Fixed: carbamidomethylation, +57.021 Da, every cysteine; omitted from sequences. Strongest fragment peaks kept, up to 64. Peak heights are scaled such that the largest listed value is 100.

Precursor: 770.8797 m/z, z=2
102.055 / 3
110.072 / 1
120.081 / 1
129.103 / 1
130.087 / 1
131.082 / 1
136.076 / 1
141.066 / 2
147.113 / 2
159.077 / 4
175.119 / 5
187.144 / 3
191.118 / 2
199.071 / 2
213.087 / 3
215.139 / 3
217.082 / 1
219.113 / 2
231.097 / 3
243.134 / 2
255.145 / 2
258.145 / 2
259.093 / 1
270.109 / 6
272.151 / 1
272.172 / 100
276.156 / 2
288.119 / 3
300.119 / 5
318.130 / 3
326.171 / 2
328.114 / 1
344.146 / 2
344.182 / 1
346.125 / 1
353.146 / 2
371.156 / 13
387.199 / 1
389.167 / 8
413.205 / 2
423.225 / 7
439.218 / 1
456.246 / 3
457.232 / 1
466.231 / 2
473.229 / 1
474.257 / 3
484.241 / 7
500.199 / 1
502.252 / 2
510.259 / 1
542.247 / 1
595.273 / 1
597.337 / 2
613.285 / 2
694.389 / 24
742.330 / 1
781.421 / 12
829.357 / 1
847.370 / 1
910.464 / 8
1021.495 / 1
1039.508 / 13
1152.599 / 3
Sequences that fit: {"ASETIEESPPLDPR": "high, 99%"}
Modified residues: none
Formula: C65H105N17O26
Calculated mass: 1539.7417 Da
Intensity explained: 89%
Protein: 26S proteasome non-ATPase regulatory subunit 1 homolog (AXG93_2458s1040, A0A176VH78)
Protein positions: 168-181
Organism: Marchantia polymorpha
Neutral mass: 1539.745 Da
Residues the ladder does not order: A1-S2, P10-L11
Annotation:
102.055 / 3 = imm(E)
110.072 / 1 = ?
120.081 / 1 = ?
129.103 / 1 = ?
130.087 / 1 = ?
131.082 / 1 = a(2)
136.076 / 1 = ?
141.066 / 2 = b(2)-H2O
147.113 / 2 = ?
159.077 / 4 = b(2)
175.119 / 5 = y(1)
187.144 / 3 = internal-TI-CO
191.118 / 2 = ?
199.071 / 2 = internal-SE-H2O
213.087 / 3 = internal-DP
215.139 / 3 = internal-TI
217.082 / 1 = internal-SE
219.113 / 2 = ?
231.097 / 3 = internal-ET
243.134 / 2 = internal-IE
255.145 / 2 = y(2)-NH3
258.145 / 2 = ?
259.093 / 1 = internal-EE
270.109 / 6 = b(3)-H2O
272.151 / 1 = ?
272.172 / 100 = y(2)
276.156 / 2 = ?
288.119 / 3 = b(3)
300.119 / 5 = internal-SET-H2O
318.130 / 3 = internal-SET
326.171 / 2 = internal-PLD
328.114 / 1 = internal-EES-H2O
344.146 / 2 = ?
344.182 / 1 = internal-ETI
346.125 / 1 = internal-EES
353.146 / 2 = ?
371.156 / 13 = b(4)-H2O
387.199 / 1 = y(3)
389.167 / 8 = b(4)
413.205 / 2 = ?
423.225 / 7 = internal-PPLD
439.218 / 1 = ?
456.246 / 3 = ?
457.232 / 1 = ?
466.231 / 2 = ?
473.229 / 1 = ?
474.257 / 3 = a(5)
484.241 / 7 = b(5)-H2O
500.199 / 1 = ?
502.252 / 2 = b(5)
510.259 / 1 = ?
542.247 / 1 = ?
595.273 / 1 = ?
597.337 / 2 = y(5)
613.285 / 2 = b(6)-H2O
694.389 / 24 = y(6)
742.330 / 1 = b(7)-H2O
781.421 / 12 = y(7)
829.357 / 1 = b(8)-H2O
847.370 / 1 = b(8)
910.464 / 8 = y(8)
1021.495 / 1 = y(9)-H2O
1039.508 / 13 = y(9)
1152.599 / 3 = y(10)

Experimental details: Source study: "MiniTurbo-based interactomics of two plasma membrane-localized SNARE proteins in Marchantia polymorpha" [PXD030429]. Derived from Marchantia polymorpha. Cleaved with trypsin. Spectra were recorded on Q Exactive using HCD fragmentation.